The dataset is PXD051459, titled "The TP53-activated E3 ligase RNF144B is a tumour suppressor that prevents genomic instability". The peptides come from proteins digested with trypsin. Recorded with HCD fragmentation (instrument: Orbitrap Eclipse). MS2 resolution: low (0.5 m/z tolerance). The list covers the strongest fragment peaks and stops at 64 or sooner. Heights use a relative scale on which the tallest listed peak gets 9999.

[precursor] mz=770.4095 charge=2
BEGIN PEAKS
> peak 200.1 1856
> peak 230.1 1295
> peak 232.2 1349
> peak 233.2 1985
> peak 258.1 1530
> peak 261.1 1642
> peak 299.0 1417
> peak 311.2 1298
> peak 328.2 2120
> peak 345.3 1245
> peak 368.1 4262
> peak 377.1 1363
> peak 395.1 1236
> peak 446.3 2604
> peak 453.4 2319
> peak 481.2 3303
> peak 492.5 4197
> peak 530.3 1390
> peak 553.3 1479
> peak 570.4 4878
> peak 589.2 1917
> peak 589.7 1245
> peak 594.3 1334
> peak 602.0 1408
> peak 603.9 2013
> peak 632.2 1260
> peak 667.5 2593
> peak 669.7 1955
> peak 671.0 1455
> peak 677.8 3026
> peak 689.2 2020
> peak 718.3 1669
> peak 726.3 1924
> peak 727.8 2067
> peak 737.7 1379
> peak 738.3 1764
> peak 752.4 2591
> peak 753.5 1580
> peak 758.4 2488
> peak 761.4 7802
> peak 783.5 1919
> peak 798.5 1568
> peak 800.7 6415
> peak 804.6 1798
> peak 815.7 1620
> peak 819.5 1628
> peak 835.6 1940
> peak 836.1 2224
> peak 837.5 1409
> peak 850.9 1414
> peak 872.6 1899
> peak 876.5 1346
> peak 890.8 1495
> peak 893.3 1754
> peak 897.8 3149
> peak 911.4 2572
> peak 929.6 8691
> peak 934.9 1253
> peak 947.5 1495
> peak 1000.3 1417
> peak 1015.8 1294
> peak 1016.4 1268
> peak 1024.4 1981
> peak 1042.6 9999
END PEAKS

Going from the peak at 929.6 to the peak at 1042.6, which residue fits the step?
The step is 113.0; leucine or isoleucine (L/I) has residue mass 113.1 and matches it.

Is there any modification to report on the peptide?
None.

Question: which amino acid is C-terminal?
Arginine, R.

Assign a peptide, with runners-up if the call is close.
QAQGLLETEPLQGR
Conf.: 0.99

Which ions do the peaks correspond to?
232.2 (y2); 570.4 (y5); 800.7 (y7); 929.6 (y8); 1042.6 (y9); 671.0 (y12²⁺); 200.1 (b2); 328.2 (b3); 783.5 (y7-NH3); 311.2 (b3-NH3); 481.2 (b5-NH3); 594.3 (b6-NH3); 761.4 (parent-H2O²⁺)

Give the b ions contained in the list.
b2 and b3.